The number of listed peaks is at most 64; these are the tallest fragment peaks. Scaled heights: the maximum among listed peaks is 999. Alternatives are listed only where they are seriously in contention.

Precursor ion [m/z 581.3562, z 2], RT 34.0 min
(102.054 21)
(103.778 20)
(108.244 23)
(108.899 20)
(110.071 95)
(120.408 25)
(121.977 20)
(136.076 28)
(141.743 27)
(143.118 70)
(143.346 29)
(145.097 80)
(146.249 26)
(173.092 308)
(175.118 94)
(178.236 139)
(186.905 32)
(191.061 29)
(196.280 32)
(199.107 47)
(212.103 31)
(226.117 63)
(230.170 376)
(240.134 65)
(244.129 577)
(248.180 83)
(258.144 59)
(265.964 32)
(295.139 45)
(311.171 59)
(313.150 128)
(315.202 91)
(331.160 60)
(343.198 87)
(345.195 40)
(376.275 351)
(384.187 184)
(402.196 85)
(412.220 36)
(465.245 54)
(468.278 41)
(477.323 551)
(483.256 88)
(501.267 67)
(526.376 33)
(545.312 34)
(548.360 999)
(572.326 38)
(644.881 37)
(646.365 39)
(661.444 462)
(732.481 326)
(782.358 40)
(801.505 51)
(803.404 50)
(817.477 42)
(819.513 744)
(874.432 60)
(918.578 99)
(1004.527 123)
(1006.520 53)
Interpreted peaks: y1+ 376.275 | y2+ 477.323 | y3+ 548.360 | y4+ 661.444 | y5+ 732.481 | y6+ 819.513 | y7+ 918.578 | b2+ 173.092 | b3+ 244.129 | b4+ 343.198 | b6+ 501.267 | y6-H2O+ 801.505 | b3-H2O+ 226.117 | b5-H2O+ 412.220 | b6-H2O+ 483.256 | a2+ 145.097 | a4+ 315.202 | int(AVS-H2O) 240.134 | int(AVS) 258.144 | tag ion 230.170
Shortlist:
1. TAAVSAIATK[TMT6plex] - confident, 99%
Modifications: a TMT 6/10/11-plex tag on K10; Elemental formula: C48[13C]4H93N12[15N]O16; Monoisotopic mass: 1160.6968 Da; Mass error: +0.9 ppm; Backbone bonds with an ion: 8 of 9; Source protein: Ketimine reductase mu-crystallin (CRYM, A0ABI7YTM2)

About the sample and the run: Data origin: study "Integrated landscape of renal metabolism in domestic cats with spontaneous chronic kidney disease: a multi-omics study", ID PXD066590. The sample is from Felis catus. The sample was digested using trypsin. Run on Orbitrap Fusion Lumos.